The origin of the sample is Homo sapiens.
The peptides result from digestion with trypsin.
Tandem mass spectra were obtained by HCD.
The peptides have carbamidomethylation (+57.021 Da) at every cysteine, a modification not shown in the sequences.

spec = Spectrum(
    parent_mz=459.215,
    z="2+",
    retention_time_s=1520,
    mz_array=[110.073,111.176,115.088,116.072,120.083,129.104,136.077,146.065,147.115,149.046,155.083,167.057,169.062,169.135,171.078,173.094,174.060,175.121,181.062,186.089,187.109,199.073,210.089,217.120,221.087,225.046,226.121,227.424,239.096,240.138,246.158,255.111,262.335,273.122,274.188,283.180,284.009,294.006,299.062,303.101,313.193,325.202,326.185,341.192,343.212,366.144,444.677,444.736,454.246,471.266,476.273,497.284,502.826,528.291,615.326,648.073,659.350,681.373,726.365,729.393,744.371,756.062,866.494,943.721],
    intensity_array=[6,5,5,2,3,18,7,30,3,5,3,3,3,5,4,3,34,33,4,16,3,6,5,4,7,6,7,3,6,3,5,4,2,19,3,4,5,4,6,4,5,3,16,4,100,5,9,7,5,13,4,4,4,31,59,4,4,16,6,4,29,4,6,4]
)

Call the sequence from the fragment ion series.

Precursor: m/z 459.215; charge: 2+; neutral mass: 916.415 Da.

Take water plus a proton (19.018) as the start and read the y series from the C-terminus:
y1 175.121: +156.103 = R
y2 246.158: +71.037 = A
y3 343.212: +97.054 = P
y4 471.266: +128.054 = Q
y5 528.291: +57.025 = G
y6 615.326: +87.035 = S
y7 744.371: +129.045 = E
The whole peptide (MH+) lies 173.05 above the last y ion, matching M with the terminal +42.01

b series | from N-terminus | start H+ (1.007):
b1 174.060: +173.053 = M with the terminal +42.01
b2 303.101: +129.041 = E

matched_peptide = (+42.01)-MESGQPAR; calculated_mass = 916.407 Da.

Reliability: high
Peak assignments: 146.07 a1, 174.06 b1, 175.12 y1, 186.09 internal GQ, 226.12 internal QP, 246.16 y2, 255.11 internal SGQ-18, 273.12 internal SGQ, 303.10 b2, 325.20 y3-18, 326.19 y3-17, 343.21 y3, 454.25 y4-17, 471.27 y4, 528.29 y5, 615.33 y6, 726.37 y7-18, 744.37 y7